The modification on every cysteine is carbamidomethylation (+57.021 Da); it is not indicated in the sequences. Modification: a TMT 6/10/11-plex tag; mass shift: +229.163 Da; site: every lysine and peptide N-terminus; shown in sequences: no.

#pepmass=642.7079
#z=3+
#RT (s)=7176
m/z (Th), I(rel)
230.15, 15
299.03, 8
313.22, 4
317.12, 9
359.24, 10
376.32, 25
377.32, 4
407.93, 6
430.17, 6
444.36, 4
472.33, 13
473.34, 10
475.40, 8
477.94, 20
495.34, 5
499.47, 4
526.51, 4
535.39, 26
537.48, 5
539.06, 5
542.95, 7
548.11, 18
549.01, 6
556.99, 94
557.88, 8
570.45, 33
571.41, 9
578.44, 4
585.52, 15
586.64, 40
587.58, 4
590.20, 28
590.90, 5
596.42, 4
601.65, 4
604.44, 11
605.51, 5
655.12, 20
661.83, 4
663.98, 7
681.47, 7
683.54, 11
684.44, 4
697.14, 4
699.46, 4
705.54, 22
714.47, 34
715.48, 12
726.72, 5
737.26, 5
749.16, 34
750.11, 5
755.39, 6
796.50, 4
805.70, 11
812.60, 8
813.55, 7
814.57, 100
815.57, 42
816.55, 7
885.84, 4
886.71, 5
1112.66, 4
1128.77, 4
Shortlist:
1. EQLVDQGIMPPLK, probability 70%
Measured neutral mass: 1925.102 Da
Assigned peaks: 359.24 b1 | 376.32 y1 | 377.32 y1 13C | 548.11 b8-H2O++ or y8-H2O++ | 556.99 b8++ or y8++ | 586.64 y3 | 587.58 y3 13C | 655.12 y10-H2O++ | 663.98 y10++ | 681.47 b4-H2O | 683.54 y4 | 684.44 y4 13C | 699.46 b4 | 814.57 y5 | 815.57 y5 13C

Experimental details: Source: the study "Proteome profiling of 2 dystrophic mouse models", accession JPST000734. The sample derives from Mus musculus. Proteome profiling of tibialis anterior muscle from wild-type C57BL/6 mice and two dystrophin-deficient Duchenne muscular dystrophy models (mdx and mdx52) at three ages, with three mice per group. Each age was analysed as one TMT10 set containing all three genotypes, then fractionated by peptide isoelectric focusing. Sample details: strain: C57BL/6 background; material: tibialis anterior muscle; health: mixed: healthy and Duchenne muscular dystrophy models; time: 16 weeks of age; multiplexed genotypes: wild type, mdx, mdx52 (3 mice each). Proteins were digested with trypsin. Instrument used: Q Exactive. Fragmentation used: CID. Expect fragment mass errors of up to 0.5 m/z.